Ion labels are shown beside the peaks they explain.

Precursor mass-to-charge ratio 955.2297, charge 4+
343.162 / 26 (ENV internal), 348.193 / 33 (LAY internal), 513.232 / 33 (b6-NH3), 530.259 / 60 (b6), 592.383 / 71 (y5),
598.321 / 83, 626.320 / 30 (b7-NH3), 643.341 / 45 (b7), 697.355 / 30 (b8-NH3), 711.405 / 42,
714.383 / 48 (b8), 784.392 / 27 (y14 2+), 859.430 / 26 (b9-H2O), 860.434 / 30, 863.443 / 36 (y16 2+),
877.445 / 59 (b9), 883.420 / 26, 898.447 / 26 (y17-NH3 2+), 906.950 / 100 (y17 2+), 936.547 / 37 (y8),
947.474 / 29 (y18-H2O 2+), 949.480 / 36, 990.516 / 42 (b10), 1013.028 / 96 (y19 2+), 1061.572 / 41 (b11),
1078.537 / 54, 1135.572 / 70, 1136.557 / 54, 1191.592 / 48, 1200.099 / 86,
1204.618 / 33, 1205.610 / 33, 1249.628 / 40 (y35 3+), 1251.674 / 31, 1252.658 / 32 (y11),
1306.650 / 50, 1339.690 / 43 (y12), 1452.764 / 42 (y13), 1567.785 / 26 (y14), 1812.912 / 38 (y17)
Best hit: AASSNVLAYLAENVENM(ox)IVSSADLSNSDKTDGFLKK
Estimated confidence: moderate
Not ruled out: AASSNVLAYLAQNVENM(ox)IVSSADLSNSDKTDGFLKK at M+1 - very low
Observed mass: 3816.890 Da

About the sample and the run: Taxonomy: Maribacter sp. MAR_2009_72. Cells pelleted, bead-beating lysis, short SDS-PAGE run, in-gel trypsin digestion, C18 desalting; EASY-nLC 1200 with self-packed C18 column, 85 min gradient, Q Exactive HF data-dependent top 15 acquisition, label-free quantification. Sample details: strain: MAR_2009_72 (DSM 29384); material: cells; medium: HaHa_100V with 0.3 g/L casamino acids; treatment: galactose; dose: 2 g/L; time: harvest at OD600 0.25. The sample was digested using trypsin. Mass spectrometer Q Exactive HF, fragmentation HCD.